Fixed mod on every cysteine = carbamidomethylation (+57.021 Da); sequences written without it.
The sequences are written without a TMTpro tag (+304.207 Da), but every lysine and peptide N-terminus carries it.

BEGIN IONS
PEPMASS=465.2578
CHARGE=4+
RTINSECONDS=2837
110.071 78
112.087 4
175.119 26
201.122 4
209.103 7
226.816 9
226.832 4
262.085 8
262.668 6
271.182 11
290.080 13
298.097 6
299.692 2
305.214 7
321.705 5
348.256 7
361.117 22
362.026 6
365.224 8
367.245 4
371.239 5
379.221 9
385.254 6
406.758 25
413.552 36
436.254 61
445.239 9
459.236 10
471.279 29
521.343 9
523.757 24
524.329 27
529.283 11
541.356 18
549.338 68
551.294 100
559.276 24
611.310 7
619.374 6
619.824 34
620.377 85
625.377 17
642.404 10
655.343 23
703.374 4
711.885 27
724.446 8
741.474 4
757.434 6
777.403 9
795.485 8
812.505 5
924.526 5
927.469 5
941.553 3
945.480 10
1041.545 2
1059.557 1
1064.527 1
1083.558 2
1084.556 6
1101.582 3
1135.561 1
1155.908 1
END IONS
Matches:
1. MLAHCEAVTPIRR (0.99)
Calculated monoisotopic mass: 1857.0038 Da; Precursor error: -0.9 ppm; Matched intensity: 90%; Measured neutral mass: 1857.002 Da; Order taken from the database: P10-R12
Peaks accounted for: 110.07 Imm-H, 112.09 Imm-R-NH3, 175.12 y1, 201.12 internal VT, 209.10 internal AH, 262.09 internal CE-CO, 262.67 y4-NH3^2+, 271.18 y4^2+, 290.08 internal CE, 298.10 internal HC, 305.21 intact tag, 321.71 y5^2+, 361.12 internal CEA, 367.25 internal PIR, 371.24 y6^2+, 379.22 b4^2+, 406.76 y7^2+, 413.55 y10^3+, 436.25 b1, 459.24 b5^2+, 471.28 y8^2+, 521.34 a2, 523.76 b6^2+, 524.33 y4-NH3, 541.36 y4, 549.34 b2, 551.29 y9^2+, 559.28 b7^2+, 611.31 y10-NH3^2+, 619.82 y10^2+, 620.38 b3, 625.38 y5-NH3, 642.40 y5, 655.34 y11^2+, 703.37 y12-NH3^2+, 711.89 y12^2+, 724.45 y6-NH3, 741.47 y6, 757.43 b4, 795.49 y7-NH3, 812.51 y7, 924.53 y8-NH3, 941.55 y8, 1084.56 y9-NH3, 1101.58 y9

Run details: Digested with trypsin. Instrument used: Orbitrap Fusion Lumos.